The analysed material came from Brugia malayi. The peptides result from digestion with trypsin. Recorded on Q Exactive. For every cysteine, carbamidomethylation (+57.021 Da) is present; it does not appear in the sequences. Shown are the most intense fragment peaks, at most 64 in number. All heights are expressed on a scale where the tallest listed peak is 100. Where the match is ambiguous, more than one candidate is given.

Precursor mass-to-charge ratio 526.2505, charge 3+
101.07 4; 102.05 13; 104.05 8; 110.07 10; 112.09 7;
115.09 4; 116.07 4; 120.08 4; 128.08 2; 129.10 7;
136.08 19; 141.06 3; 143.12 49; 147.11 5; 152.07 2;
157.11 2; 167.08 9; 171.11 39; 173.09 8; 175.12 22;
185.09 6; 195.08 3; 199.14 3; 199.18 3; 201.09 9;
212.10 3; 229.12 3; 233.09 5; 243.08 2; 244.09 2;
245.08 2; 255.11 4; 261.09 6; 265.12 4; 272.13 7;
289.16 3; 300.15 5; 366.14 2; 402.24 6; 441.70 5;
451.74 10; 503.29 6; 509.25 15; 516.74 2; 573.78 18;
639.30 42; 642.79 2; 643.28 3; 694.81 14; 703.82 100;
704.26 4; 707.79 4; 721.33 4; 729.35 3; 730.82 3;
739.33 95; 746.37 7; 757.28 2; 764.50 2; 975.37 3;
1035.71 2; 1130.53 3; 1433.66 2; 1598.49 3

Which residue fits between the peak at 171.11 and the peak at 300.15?
A gap of 129.04 fits glutamate (E), residue mass 129.04.

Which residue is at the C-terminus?
Arginine, i.e. R.

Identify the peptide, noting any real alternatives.
VAEMEDRNETLNR, 0.99

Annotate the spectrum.
y1 = 175.12; y2 = 289.16; y3 = 402.24; y4 = 503.29; y6 = 746.37; y7²⁺ = 451.74; y8²⁺ = 509.25; y9²⁺ = 573.78; y10²⁺ = 639.30; y11²⁺ = 703.82; y12²⁺ = 739.33; b2 = 171.11; b3 = 300.15; y1-H2O = 157.11; y2-NH3 = 272.13; y6-NH3 = 729.35; y11-H2O²⁺ = 694.81; y12-NH3²⁺ = 730.82; a2 = 143.12; AE-CO internal = 173.09; AE internal = 201.09; EM-CO internal = 233.09; EM-H2O internal = 243.08; NE internal = 244.09; ED internal = 245.08; EM internal = 261.09; imm E = 102.05; imm M = 104.05; imm R-NH3 = 112.09